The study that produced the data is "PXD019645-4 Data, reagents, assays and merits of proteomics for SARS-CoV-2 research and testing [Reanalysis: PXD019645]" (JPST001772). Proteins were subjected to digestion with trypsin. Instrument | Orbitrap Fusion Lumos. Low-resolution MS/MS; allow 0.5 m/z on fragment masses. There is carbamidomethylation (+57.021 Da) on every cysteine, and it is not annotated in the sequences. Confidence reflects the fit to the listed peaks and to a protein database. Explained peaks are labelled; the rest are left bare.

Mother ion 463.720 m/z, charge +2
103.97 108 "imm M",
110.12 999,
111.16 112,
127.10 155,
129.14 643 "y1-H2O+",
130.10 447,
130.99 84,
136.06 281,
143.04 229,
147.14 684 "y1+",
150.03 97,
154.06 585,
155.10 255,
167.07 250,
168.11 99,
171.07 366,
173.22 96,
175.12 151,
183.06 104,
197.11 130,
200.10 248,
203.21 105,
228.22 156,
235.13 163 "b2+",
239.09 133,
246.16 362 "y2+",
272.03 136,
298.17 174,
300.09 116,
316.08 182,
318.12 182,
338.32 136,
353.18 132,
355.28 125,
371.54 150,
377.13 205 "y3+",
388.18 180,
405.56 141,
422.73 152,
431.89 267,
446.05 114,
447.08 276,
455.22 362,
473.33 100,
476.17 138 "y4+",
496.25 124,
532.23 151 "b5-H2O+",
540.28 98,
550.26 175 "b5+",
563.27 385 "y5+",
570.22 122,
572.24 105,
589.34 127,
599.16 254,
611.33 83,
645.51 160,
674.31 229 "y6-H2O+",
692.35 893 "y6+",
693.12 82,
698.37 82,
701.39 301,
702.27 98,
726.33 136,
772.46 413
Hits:
1) SM[Oxidation]ESVMVK, 0.99
PTMs: oxidation on M2 | Formula: C37H67N9O14S2 | Backbone bonds with an ion: 6 of 7 | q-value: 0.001 | Precursor neutral mass: 925.425 Da